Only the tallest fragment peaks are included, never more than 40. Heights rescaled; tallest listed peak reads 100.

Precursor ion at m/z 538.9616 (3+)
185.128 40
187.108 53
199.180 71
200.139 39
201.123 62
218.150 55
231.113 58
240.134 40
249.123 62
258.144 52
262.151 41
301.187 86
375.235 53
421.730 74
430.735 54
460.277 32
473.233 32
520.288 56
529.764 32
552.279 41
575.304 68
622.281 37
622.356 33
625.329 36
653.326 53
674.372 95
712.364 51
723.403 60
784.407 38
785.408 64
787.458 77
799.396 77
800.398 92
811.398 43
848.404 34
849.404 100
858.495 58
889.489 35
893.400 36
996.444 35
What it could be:
1. KEKDQQALVDLAEK - fairly high
Mods: none | Molecular formula: C69H119N19O25 | Error: +0.3 ppm | Backbone bonds with an ion: 6 of 13 | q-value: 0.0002 | From protein: Ribosome-binding ATPase YchF (ychF, Q8KFN7) | Precursor neutral mass: 1613.863 Da | Order not shown by the fragments: K1-E2, K3-Q6, L11-K14
Interpreted peaks: 460.277 is y4 | 575.304 is y5 | 674.372 is y6 | 787.458 is y7 | 858.495 is y8 | 258.144 is b2 | 240.134 is b2-H2O | 811.398 is b7-NH3
Likely co-fragmented peptide: QFSSSYLSR [z=2] - 262.151 is y2 | 375.235 is y3 | 625.329 is y5 | 712.364 is y6 | 799.396 is y7

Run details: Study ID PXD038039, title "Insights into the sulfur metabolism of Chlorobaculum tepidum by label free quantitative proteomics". The sample was obtained from Chlorobaculum tepidum TLS. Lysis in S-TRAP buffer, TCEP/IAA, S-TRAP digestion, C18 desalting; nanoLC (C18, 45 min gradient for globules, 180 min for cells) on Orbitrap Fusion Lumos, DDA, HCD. The sample: material: extracellular sulfur globules; time: 40 hours post incubation. For digestion, trypsin was used. Acquired with HCD fragmentation.